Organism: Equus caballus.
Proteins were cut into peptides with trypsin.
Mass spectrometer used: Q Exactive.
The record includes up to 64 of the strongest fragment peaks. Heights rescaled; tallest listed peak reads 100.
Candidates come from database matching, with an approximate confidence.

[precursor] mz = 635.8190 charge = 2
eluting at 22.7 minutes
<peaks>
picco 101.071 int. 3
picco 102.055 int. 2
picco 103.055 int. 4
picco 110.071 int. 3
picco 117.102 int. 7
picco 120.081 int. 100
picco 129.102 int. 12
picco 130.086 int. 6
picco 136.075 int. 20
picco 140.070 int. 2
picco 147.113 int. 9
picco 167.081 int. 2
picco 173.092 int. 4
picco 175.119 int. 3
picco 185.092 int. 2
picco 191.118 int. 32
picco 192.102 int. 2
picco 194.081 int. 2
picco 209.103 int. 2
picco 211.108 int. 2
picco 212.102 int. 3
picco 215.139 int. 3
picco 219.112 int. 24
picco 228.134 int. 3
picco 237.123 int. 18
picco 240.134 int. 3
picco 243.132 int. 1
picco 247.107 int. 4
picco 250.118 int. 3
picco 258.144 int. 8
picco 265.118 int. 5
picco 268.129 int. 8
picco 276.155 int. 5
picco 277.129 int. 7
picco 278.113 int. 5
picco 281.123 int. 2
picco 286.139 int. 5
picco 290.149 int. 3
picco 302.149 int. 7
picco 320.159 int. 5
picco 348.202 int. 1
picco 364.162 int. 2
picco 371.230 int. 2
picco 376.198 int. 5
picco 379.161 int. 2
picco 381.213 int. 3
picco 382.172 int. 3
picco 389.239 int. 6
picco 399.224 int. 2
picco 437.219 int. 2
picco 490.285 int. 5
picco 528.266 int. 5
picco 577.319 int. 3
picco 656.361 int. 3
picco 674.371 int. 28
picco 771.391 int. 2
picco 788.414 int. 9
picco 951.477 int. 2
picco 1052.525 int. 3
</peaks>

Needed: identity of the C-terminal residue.
Lysine, symbol K.

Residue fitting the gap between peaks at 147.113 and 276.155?
Peak-to-peak difference 129.042; matches glutamate (E), residue mass 129.043.

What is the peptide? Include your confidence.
{"FATYNPSTLEK": "confident"}

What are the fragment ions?
- imm(E), 102.055
- imm(F), 120.081
- y(1)-H2O, 129.102
- y(1)-NH3, 130.086
- imm(Y), 136.075
- y(1), 147.113
- internal PS-H2O, 167.081
- internal AT, 173.092
- internal PS, 185.092
- a(2), 191.118
- internal NP, 212.102
- internal TL, 215.139
- b(2), 219.112
- internal TY-CO, 237.123
- internal LE, 243.132
- internal TY-H2O, 247.107
- internal YN-CO, 250.118
- y(2)-H2O, 258.144
- internal TY, 265.118
- internal PST-H2O, 268.129
- y(2), 276.155
- internal YN, 278.113
- internal PST, 286.139
- b(3)-H2O, 302.149
- b(3), 320.159
- y(3)-H2O, 371.230
- internal TYN, 379.161
- y(3), 389.239
- internal PSTL, 399.224
- y(4), 490.285
- internal PSTLE, 528.266
- y(5), 577.319
- y(6)-H2O, 656.361
- y(6), 674.371
- y(7)-NH3, 771.391
- y(7), 788.414
- y(8), 951.477
- y(9), 1052.525